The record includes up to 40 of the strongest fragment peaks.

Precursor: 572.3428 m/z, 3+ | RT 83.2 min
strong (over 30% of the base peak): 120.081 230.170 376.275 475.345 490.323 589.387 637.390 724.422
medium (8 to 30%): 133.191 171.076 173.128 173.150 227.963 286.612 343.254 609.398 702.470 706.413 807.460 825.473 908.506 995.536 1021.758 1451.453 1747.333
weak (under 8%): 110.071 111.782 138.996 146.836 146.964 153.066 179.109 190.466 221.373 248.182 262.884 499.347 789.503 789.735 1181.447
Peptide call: [+229.1629]-LFFSTTSLNVK[+229.1629]
Match probability: 99%
Not ruled out: n/a
Modifications: a TMT 6/10/11-plex tag on the N-terminus and a TMT 6/10/11-plex tag on K11; Formula: C75[13C]8H133N15[15N]2O21; Precursor error: -0.3 ppm; Explained intensity: 74%; Source protein: Nuclear pore complex protein Nup154 (Nup154, Q9V463); Protein's organism: Drosophila melanogaster; Observed mass: 1714.007 Da; Order not shown by the fragments: none
Labelled peaks: 120.081 -> immonium F, 230.170 -> tag ion, 343.254 -> b1+, 376.275 -> y1+, 475.345 -> y2+, 490.323 -> b2+, 589.387 -> y3+, 609.398 -> a3+, 637.390 -> b3+, 702.470 -> y4+, 706.413 -> b4-H2O+, 724.422 -> b4+, 789.503 -> y5+, 807.460 -> b5-H2O+, 825.473 -> b5+, 908.506 -> b6-H2O+, 995.536 -> b7-H2O+

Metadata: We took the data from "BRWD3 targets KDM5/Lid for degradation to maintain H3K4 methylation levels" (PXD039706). Species of origin: Drosophila melanogaster. Experimental condition: material: embryos; time: 18-24 h after egg laying; extract: anti-HA immunoprecipitation; mixed conditions: BRWD3-HA IP and Oregon-R control IP, 3 replicates each. Proteins were cut into peptides with trypsin. MS instrument: Orbitrap Fusion | fragmentation: HCD.